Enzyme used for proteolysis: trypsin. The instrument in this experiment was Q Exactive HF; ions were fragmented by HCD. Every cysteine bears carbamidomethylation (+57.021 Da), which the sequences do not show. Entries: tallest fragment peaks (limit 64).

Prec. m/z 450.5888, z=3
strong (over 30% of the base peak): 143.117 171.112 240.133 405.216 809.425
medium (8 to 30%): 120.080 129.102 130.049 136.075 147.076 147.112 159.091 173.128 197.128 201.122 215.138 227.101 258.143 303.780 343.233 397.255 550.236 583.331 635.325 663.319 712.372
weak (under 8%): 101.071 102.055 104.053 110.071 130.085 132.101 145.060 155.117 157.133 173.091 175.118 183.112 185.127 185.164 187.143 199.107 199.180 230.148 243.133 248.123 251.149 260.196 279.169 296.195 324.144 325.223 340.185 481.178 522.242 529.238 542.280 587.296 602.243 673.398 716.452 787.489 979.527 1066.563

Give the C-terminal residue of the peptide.
That is lysine (K).

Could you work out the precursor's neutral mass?
It comes to 1348.745 Da, via (m/z − 1.00728) × 3.

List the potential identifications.
1) AVLSGIPEWHLK: 0.99

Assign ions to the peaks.
147.112 [y1], 260.196 [y2], 397.255 [y3], 583.331 [y4], 712.372 [y5], 809.425 [y6], 405.216 [y6++], 979.527 [y8], 1066.563 [y9], 171.112 [b2], 129.102 [y1-H2O], 130.085 [y1-NH3], 143.117 [a2], 145.060 [internal SG], 173.128 [internal LS-CO], 183.112 [internal LS-H2O], 199.107 [internal PE-CO], 201.122 [internal LS], 227.101 [internal PE], 240.133 [internal LSG-H2O], 251.149 [internal HL], 258.143 [internal LSG], 324.144 [internal WH], 340.185 [internal IPE], 550.236 [internal PEWH], 663.319 [internal PEWHL], 102.055 [imm(E)], 110.071 [imm(H)], 159.091 [imm(W)]